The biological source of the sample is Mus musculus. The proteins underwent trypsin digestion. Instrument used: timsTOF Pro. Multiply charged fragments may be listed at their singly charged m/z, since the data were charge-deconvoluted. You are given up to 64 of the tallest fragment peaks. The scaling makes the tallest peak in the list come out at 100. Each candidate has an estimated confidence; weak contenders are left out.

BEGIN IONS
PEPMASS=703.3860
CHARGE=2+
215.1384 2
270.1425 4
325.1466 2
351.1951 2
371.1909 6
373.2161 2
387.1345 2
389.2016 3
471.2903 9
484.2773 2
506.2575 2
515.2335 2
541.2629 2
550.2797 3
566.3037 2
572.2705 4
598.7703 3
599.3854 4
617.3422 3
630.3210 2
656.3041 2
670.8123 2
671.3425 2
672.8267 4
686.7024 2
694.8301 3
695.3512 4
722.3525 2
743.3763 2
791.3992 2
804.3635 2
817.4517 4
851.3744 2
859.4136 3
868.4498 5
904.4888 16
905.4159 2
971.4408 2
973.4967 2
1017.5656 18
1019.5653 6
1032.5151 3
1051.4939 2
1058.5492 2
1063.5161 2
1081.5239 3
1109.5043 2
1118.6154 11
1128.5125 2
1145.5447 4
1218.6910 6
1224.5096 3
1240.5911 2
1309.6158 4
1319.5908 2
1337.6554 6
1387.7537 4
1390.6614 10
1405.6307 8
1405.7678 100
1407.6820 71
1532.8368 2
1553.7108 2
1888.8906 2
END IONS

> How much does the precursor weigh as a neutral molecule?
Neutral mass = 2 × (m/z − 1.00728) = 1404.757 Da.

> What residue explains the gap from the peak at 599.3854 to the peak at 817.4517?
The gap amounts to 218.0663; the matching residue is tryptophan (W) with dioxidation at residue mass 218.0691.

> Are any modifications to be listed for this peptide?
Yes, this peptide has dioxidation on W7.

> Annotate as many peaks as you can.
| m/z | ion |
|---|---|
| 471.2903 | y4 |
| 599.3854 | y5 +K |
| 817.4517 | y6 +W[Dioxidation] |
| 904.4888 | y7 +S |
| 1017.5656 | y8 +L |
| 1118.6154 | y9 +T |
| 389.2016 | b4 |
| 566.3037 | b10++ |
| 270.1425 | b3-H2O |
| 371.1909 | b4-H2O |
| 484.2773 | b5-H2O |
| 1405.7678 | p |

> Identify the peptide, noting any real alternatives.
STVTLSW[Dioxidation]KPVQK (90%)

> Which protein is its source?
Apoptosis inhibitor 5 (Api5, O35841), residues 437 to 448.

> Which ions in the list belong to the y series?
y4, y5, y6, y7, y8 and y9.